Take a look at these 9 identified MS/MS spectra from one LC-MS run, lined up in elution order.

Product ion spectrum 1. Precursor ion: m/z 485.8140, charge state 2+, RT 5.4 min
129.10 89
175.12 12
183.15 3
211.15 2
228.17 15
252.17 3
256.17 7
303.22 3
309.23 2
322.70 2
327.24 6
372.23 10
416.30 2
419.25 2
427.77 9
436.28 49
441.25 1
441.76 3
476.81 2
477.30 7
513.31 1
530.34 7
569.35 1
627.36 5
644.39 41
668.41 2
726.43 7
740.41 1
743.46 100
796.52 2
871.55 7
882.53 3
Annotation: 743.46 is y6, 436.28 is y7 2+, 644.39 is y5, 228.17 is b2, 175.12 is y1, 372.23 is y6 2+, 427.77 is y7-NH3 2+, 530.34 is y4, 726.43 is y6-NH3, 477.30 is prec-NH3 2+, 871.55 is y7, 327.24 is b3, 627.36 is y5-NH3, 303.22 is y2, 416.30 is y3, 476.81 is prec-H2O 2+, 211.15 is b2-NH3, 322.70 is y5 2+, 309.23 is b3-H2O, 668.41 is b6, 513.31 is y4-NH3
Peptide: VKVNNIKR - near certain
Protein: Trigger factor (tig, A0A8S0Y1G2) | Species: Acididesulfobacillus acetoxydans | Stretches of unproven order: none

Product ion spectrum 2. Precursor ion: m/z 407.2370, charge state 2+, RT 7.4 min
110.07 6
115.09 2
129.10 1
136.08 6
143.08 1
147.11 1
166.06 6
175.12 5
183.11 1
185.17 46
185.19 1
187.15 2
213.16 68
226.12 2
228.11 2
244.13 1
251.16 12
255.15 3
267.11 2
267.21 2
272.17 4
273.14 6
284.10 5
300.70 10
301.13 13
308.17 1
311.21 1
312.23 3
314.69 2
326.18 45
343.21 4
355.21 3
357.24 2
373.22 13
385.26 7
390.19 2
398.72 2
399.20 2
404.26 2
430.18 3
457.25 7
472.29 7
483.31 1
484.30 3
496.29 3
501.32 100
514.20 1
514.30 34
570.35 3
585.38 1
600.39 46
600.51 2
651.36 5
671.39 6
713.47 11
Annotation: 326.18 is y3-NH3, 457.25 is y4, 671.39 is y6, 175.12 is y1, 343.21 is y3, 398.72 is prec-NH3 2+, 115.09 is a2, 226.12 is b3-H2O, 143.08 is b2, 244.13 is b3
Peptide: AATLNPAR - very likely
Protein: N-acetylglucosamine-6-phosphate deacetylase (DEACI_2009, A0A8S0W901) | Species: Acididesulfobacillus acetoxydans | Stretches of unproven order: P6-A7

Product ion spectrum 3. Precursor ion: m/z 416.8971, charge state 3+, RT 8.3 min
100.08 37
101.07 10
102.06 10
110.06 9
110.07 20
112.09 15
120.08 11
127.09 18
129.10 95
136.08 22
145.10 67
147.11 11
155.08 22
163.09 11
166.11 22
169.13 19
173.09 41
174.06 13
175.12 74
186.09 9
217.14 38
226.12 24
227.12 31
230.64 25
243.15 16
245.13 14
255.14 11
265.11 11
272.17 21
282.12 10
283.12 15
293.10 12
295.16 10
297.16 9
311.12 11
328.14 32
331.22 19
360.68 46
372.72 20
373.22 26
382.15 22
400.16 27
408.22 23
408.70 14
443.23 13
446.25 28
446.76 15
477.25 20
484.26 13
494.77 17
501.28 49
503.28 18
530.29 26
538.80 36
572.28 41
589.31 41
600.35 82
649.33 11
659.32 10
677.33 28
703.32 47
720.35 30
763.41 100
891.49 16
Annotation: 763.41 is y6, 600.35 is y5, 175.12 is y1, 145.10 is a2, 501.28 is y4, 173.09 is b2, 538.80 is y9 2+, 446.25 is y7 2+, 530.29 is y9-NH3 2+, 373.22 is y3, 226.12 is b3-H2O, 136.08 is Imm-Y, 155.08 is b2-H2O, 272.17 is y2, 477.25 is int. ANKY, 503.28 is y8 2+, 494.77 is y8-NH3 2+, 243.15 is int. NK, 112.09 is Imm-R-NH3, 484.26 is y4-NH3, 649.33 is b6, 255.14 is y2-NH3, 101.07 is Imm-Q, 186.09 is int. AN
Peptide: ATANKYVQTPR - near certain
Protein: DNA-directed RNA polymerase (DEACI_0314, A0A8S0XUS4) | Species: Acididesulfobacillus acetoxydans | Stretches of unproven order: A1-T2

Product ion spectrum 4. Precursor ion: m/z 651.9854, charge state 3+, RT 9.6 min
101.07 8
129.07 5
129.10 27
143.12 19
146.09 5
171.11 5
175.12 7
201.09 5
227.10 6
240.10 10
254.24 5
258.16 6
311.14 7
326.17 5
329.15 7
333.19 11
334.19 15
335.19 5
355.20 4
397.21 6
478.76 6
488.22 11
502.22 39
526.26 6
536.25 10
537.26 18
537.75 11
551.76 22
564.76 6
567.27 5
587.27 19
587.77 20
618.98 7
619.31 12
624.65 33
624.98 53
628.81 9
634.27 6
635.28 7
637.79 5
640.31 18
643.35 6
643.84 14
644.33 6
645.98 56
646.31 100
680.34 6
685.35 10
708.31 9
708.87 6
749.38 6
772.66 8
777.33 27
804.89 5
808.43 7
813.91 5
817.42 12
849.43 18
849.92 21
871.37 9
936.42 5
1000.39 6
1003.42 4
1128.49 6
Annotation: 646.31 is prec-NH3 3+, 645.98 is prec-H2O 3+, 849.43 is y13 2+, 817.42 is y13-CH4SO 2+, 240.10 is b2-NH3, 685.35 is y10 2+, 871.37 is y6, 708.31 is y5, 628.81 is y9 2+, 101.07 is a1, 808.43 is b7-H2O, 175.12 is y1, 329.15 is int. QAE, 311.14 is b3-NH3, 1128.49 is y8, 680.34 is b6-H2O, 564.76 is y8 2+, 258.16 is y2-CH4SO, 749.38 is y11 2+, 813.91 is y12 2+, 804.89 is y12-H2O 2+
Peptide: QQAEQIKKEYQEEM(ox)R - near certain
Protein: ATP synthase subunit b (atpF, A0A8S0X330) | Species: Acididesulfobacillus acetoxydans | Stretches of unproven order: K8-E9, Q11-M14

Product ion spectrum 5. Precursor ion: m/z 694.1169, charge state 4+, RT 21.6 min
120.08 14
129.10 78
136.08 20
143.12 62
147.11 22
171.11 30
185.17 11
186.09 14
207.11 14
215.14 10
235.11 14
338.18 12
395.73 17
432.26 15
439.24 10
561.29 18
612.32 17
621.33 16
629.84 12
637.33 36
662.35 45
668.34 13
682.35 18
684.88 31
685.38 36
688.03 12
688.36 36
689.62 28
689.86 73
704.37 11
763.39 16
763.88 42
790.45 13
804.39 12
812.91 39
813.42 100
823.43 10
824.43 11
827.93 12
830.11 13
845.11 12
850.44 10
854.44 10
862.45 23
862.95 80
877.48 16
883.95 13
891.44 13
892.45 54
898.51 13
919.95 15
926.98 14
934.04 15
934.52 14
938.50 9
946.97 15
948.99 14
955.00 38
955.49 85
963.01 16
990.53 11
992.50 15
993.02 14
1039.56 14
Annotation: 689.86 is prec-NH3 4+, 892.45 is b16 2+, 662.35 is y6, 689.62 is prec-H2O 4+, 561.29 is y5, 395.73 is y7 2+, 877.48 is y8, 992.50 is b18 2+, 432.26 is y4, 948.99 is b17 2+, 790.45 is y7, 827.93 is b15 2+, 439.24 is y8 2+, 215.14 is a2
Peptide: EIPERESLGREISGTEISKTESLGR - very likely
Protein: Polysaccharide biosynthesis C-terminal domain protein (DEACI_0255, A0A8S0W694) | Species: Acididesulfobacillus acetoxydans | Stretches of unproven order: E1-T15, S22-R25

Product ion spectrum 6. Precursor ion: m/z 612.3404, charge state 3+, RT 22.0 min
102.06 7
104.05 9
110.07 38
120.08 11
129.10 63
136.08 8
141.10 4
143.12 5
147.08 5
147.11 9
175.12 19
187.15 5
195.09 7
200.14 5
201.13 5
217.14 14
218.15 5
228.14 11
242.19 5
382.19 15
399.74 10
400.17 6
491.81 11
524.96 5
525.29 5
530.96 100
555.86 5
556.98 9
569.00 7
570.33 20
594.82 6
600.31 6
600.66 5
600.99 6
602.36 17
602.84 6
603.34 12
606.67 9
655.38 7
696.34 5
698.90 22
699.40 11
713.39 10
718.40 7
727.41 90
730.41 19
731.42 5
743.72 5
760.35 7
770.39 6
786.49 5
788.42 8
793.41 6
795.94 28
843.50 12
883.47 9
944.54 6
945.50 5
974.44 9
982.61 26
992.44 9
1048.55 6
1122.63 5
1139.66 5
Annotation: 530.96 is y15 3+, 727.41 is y14 2+, 110.07 is Imm-H, 795.94 is y15 2+, 698.90 is y13 2+, 570.33 is y10 2+, 175.12 is y1, 382.19 is b3, 217.14 is a2, 606.67 is prec-NH3 3+, 104.05 is Imm-M, 102.06 is Imm-E, 718.40 is y14-H2O 2+, 655.38 is y12 2+, 793.41 is b8, 1122.63 is y10-NH3, 1139.66 is y10
Peptide: MLHGSAVPVEAVLARER - very likely
Protein: Alanine-tRNA ligase (DEACI_2567, A0A8S0Y3H2) | Species: Acididesulfobacillus acetoxydans | Stretches of unproven order: M1-L2, A6-V7, V9-E16

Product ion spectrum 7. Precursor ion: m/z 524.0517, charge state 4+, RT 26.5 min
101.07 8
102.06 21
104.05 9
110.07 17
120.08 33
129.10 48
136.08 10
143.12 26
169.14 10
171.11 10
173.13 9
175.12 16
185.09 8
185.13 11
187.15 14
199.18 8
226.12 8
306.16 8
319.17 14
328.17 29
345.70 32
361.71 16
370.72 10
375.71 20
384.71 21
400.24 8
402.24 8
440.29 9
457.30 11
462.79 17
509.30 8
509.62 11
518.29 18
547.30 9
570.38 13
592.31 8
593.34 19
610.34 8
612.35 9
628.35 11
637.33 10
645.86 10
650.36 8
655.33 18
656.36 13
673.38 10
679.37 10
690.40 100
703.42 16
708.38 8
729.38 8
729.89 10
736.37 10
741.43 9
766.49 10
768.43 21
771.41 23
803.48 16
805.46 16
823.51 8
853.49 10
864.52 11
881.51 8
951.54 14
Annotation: 129.10 is y1-H2O, 771.41 is b7, 102.06 is Imm-E, 655.33 is b13-H2O 2+, 462.79 is y9 2+, 570.38 is y5, 457.30 is y4, 766.49 is y7, 612.35 is y12 2+, 823.51 is y8
Peptide: SGLRVEEVDALTGPVLGRPK - very likely
Protein: 3-hydroxyacyl-CoA dehydrogenase, NAD binding domain protein (DEACI_1576, A0A8S0WYR0) | Species: Acididesulfobacillus acetoxydans | Stretches of unproven order: S1-E7, D9-L11, P14-V15, G17-K20

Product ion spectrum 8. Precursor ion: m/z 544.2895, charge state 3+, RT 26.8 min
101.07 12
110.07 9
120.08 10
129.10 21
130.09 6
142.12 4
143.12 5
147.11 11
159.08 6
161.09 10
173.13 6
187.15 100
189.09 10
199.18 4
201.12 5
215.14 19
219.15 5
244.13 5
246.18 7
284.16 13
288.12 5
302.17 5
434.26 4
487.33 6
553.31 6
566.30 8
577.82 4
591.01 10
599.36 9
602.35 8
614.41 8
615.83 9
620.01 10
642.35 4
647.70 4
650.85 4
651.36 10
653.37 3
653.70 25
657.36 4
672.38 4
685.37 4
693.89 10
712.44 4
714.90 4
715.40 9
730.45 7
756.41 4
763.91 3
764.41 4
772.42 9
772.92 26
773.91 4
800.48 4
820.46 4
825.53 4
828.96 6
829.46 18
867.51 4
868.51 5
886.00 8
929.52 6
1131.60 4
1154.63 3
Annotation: 615.83 is y10 2+, 614.41 is y5, 566.30 is y9 2+, 159.08 is b2, 288.12 is b3, 672.38 is y11 2+, 800.48 is y6, 756.41 is y13-H2O 2+, 1131.60 is y9
Peptide: TGELVDTDWPKLTR - very likely
Protein: Replicative DNA helicase (DEACI_0411, A0A8S0VVM0) | Species: Acididesulfobacillus acetoxydans | Stretches of unproven order: T1-G2, D6-D8, P10-R14
Likely co-fragmented peptide: TLTSLIDKFNATHKDIQVK, charge 4, m/z 543.81; its peaks: 147.11 is y1, 215.14 is b2, 246.18 is y2, 487.33 is y4, 602.35 is y5, 730.45 is y6, 867.51 is y7

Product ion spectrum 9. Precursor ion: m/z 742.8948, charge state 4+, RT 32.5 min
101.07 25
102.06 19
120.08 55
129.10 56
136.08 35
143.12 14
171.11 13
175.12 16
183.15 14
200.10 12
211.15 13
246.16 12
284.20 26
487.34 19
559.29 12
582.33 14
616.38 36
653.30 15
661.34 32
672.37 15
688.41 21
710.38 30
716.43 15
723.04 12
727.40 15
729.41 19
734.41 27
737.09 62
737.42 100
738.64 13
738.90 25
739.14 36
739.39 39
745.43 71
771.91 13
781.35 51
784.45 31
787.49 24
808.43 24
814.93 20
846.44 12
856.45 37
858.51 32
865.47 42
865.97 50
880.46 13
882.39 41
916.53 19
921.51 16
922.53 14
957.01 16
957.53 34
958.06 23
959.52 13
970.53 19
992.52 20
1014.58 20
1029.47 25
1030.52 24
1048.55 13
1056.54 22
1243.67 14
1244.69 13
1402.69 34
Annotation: 120.08 is Imm-F, 781.35 is y7, 865.97 is b16 2+ M+1, 865.47 is b16 2+, 882.39 is y8, 856.45 is b16-H2O 2+, 739.14 is prec-NH3 4+ M+2, 136.08 is Imm-Y, 284.20 is b3, 738.90 is prec-NH3 4+ M+1, 1029.47 is y9, 101.07 is Imm-Q, 1030.52 is y19-H2O 2+, 814.93 is b15 2+, 970.53 is b18 2+, 102.06 is Imm-E, 175.12 is y1, 653.30 is y5, 143.12 is a2, 171.11 is b2, 738.64 is prec-NH3 4+, 246.16 is y2
Peptide: AVLLPHMERQGDAPLTPLFTGAEDYAR - very likely
Protein: CoA-substrate-specific enzyme activase domain protein (DEACI_0520, A0A8S0W230) | Species: Acididesulfobacillus acetoxydans | Stretches of unproven order: A1-V2, L4-L15, P17-L18, G21-A22, E23-Y25

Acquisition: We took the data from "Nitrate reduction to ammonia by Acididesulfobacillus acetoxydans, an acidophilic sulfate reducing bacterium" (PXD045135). The material is from Acididesulfobacillus acetoxydans. Recorded for this sample: strain: DSM 29876; material: cells; medium: anoxic basal medium with glycerol and yeast extract; time: mid-exponential phase; treatment: sulfate as electron acceptor (20 mM sulfate). Digestion enzyme: trypsin. Fragmentation: HCD; instrument: Orbitrap Exploris 480.